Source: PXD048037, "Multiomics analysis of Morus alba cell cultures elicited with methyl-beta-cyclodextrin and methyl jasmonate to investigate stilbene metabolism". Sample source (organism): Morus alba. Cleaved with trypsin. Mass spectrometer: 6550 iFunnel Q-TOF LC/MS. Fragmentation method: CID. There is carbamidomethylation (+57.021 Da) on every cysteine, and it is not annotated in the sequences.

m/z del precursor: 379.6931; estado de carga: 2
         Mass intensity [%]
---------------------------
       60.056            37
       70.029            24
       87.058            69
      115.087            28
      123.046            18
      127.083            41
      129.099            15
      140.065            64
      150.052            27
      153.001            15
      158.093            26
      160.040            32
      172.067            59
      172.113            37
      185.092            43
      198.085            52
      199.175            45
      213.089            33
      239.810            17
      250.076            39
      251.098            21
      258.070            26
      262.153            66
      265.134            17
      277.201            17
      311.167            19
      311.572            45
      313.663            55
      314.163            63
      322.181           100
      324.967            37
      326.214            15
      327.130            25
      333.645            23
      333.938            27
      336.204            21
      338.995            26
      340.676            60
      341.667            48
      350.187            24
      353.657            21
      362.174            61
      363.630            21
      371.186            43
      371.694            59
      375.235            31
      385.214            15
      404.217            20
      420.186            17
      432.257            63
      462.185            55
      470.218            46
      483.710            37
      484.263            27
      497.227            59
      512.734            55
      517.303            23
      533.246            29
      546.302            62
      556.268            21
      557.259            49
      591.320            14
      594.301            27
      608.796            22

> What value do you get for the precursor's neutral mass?
757.372 Da; that is (m/z − 1.00728) times 2.

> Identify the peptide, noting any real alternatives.
DPNGISR
Confidence in the match: very high

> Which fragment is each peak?
y1-17 at 158.09, a2 at 185.09, b2 at 213.09, y2 at 262.15, y6-17(2+) at 313.66, y6(2+) at 322.18, b3 at 327.13, p-17(2+) at 371.19, y3 at 375.24, y4 at 432.26, b5 at 497.23, y5 at 546.30

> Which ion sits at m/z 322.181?
m/z 322.181 is due to y6(2+), that is, the last 6 residues (PNGISR), charge 2+.

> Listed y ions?
y2, y3, y4, y5 and y6.

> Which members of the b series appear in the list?
b2, b3 and b5.

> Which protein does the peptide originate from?
Polyadenylate-binding protein (L484_027495, W9RY32, Morus notabilis), residues 346 to 352 (not unique: other genes encoding it, 2).